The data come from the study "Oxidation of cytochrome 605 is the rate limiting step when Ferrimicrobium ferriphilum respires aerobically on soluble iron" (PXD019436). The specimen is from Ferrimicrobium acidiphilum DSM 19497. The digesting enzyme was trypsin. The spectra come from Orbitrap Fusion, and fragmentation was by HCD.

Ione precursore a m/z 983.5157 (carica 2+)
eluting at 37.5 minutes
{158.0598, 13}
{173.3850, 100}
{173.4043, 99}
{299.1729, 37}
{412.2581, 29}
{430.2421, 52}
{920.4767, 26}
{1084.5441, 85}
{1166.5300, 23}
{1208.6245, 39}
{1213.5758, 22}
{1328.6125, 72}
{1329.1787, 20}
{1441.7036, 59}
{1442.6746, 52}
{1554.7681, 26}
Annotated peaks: 430.2421 -> y_4; 1084.5441 -> y_10; 1213.5758 -> y_11 +E; 1328.6125 -> y_12 +D; 1441.7036 -> y_13 +L; 1554.7681 -> y_14 +L; 299.1729 -> b_3 +ANL; 412.2581 -> b_4 +L
Candidates, best first: {"ANLLLLDEPTNNLDPASR": "90%"}
Mods: none | Calculated monoisotopic mass: 1965.0167 Da | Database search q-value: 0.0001 | Organism: Ferrimicrobium acidiphilum | Precursor neutral mass: 1965.017 Da | Stretches of unproven order: A1-L3, P9-D14, P15-R18